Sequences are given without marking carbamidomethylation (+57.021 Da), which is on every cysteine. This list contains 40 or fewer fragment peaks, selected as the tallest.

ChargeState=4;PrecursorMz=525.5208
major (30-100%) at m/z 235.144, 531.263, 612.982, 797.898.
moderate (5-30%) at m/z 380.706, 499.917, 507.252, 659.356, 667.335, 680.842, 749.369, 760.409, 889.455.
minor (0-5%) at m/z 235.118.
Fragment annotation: 235.118 -> internal-PH | 235.144 -> a2 | 380.706 -> y7^2 | 499.917 -> y14^3 | 531.263 -> y5 | 612.982 -> y17^3 | 659.356 -> y6 | 667.335 -> y18^3 | 680.842 -> y13^2 | 749.369 -> y14^2 | 760.409 -> y7 | 797.898 -> y15^2
Call: VYKNPHSGEVVETKGGNQR (confident)
Calculated mass: 2098.0556 Da
Precursor error: -0.7 ppm
Bonds covered: 8 of 18
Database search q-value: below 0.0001
Protein: Transcriptional regulator (PP_0017, Q88RW2)
Residues: 81-99
Order taken from the database: K3-N4, S7-E12, G15-R19

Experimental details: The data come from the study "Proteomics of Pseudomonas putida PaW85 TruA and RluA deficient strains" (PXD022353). The sample comes from Pseudomonas putida KT2440. Experimental condition: strain: PaW85 (KT2440 isogenic); material: whole cells; genotype: wild type; medium: M9 glucose + casamino acids; time: mid-log phase. Digestion was done with trypsin. The mass spectrometer was LTQ Orbitrap XL.